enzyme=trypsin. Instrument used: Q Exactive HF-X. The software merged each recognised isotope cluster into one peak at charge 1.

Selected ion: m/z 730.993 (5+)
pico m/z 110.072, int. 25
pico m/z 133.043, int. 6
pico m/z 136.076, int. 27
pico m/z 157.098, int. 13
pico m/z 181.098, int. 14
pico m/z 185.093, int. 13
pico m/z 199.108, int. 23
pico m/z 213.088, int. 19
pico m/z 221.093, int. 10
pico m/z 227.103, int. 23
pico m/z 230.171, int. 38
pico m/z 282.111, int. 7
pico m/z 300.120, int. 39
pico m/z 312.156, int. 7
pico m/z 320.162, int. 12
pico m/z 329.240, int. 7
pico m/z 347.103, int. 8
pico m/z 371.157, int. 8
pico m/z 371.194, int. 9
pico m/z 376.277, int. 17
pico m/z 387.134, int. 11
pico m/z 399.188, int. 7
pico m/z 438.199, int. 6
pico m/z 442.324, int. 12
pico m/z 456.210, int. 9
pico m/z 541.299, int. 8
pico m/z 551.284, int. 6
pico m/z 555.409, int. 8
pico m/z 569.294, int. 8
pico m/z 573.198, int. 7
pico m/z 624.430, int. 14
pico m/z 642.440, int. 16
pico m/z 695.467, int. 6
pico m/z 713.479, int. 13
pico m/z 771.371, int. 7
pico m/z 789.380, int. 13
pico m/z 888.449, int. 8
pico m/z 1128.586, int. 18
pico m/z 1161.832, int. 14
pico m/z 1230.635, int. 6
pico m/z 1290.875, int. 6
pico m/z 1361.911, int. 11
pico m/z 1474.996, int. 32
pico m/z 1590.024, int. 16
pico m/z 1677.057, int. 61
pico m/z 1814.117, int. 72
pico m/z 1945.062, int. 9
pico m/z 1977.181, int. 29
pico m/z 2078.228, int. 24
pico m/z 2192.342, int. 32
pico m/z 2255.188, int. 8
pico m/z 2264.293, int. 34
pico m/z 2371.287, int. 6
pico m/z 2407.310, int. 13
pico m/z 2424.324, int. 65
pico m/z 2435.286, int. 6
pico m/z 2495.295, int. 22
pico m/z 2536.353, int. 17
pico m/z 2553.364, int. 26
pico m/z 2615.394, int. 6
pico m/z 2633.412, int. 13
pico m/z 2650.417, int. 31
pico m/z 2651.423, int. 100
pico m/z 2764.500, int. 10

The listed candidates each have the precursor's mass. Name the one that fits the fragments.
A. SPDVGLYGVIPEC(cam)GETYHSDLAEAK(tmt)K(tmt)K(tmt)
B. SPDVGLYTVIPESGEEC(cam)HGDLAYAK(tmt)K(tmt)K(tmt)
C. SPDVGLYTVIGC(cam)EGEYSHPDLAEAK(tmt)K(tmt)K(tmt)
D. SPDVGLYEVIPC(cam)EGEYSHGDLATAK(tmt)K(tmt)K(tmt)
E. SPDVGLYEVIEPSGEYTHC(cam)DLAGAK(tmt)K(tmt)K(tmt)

It's A: SPDVGLYGVIPEC(cam)GETYHSDLAEAK(tmt)K(tmt)K(tmt).

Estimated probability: 99%
Peaks accounted for:
H immonium 110.072
C(cam) immonium 133.043
Y immonium 136.076
a2 157.098
b2 185.093
internal PE-CO 199.108
internal PD 213.088
internal YG 221.093
internal PE 227.103
whole tag 230.171
b3-H2O 282.111
b3 300.120
internal PDV 312.156
internal YGV 320.162
internal EC(cam)G 347.103
a4 371.194
y1 376.277
internal PEC(cam) 387.134
b4 399.188
b5-H2O 438.199
b5 456.210
a6 541.299
b6-H2O 551.284
b6 569.294
internal PEC(cam)GE 573.198
b8-H2O 771.371
b8 789.380
b9 888.449
y4 1161.832
y5 1290.875
y6 1361.911
y7 1474.996
y8 1590.024
y9 1677.057
y10 1814.117
y11 1977.181
y12 2078.228
y14 2264.293
y15-NH3 2407.310
y15 2424.324
y16-NH3 2536.353
y16 2553.364
y17-NH3 2633.412
y17 2650.417